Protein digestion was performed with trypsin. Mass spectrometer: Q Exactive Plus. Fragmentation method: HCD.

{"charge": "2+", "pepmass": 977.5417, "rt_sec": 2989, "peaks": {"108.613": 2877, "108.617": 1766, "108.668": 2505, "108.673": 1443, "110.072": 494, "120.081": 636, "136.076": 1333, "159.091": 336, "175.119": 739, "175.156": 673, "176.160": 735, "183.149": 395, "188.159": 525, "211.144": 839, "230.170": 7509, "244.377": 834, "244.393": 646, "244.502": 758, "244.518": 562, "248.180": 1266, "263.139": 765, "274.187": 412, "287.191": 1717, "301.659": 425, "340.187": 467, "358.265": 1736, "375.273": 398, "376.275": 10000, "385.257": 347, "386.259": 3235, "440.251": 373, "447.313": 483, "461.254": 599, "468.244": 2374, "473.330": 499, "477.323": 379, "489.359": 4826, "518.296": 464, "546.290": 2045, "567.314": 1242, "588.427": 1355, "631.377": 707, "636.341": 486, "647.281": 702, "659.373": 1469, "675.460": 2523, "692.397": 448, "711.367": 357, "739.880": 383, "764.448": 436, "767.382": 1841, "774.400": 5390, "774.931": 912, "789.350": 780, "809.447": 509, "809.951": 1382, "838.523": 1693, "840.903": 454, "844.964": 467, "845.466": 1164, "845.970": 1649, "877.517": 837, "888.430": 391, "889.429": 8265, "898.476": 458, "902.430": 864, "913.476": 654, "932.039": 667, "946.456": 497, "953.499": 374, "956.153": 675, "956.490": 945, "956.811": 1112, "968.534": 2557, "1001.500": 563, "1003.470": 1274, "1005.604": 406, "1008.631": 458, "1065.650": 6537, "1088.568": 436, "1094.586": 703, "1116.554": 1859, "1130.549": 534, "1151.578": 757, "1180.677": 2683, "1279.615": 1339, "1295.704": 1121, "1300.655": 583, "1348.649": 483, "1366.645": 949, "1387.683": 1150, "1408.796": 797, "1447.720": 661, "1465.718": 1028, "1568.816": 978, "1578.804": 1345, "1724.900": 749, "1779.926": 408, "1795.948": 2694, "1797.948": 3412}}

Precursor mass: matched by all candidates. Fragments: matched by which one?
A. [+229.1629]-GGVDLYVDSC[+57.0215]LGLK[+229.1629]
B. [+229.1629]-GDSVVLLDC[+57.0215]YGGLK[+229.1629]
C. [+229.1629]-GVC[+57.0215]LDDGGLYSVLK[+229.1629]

C - [+229.1629]-GVC[+57.0215]LDDGGLYSVLK[+229.1629].

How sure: confident
Ion assignments: immonium Y = 136.076, intact tag = 230.170, b1 = 287.191, a2 = 358.265, y1 = 376.275, b2 = 386.259, y2 = 489.359, a3 = 518.296, b3 = 546.290, y3 = 588.427, a4 = 631.377, b4 = 659.373, y4 = 675.460, b5 = 774.400, y5 = 838.523, b6 = 889.429, b7 = 946.456, precursor-H2O(2+) = 968.534, b8 = 1003.470, y7 = 1008.631, y8 = 1065.650, b9 = 1116.554, y9 = 1180.677, b10 = 1279.615, y10 = 1295.704, b11-H2O = 1348.649, b11 = 1366.645, y11 = 1408.796, b12-H2O = 1447.720, b12 = 1465.718, y12 = 1568.816, b13 = 1578.804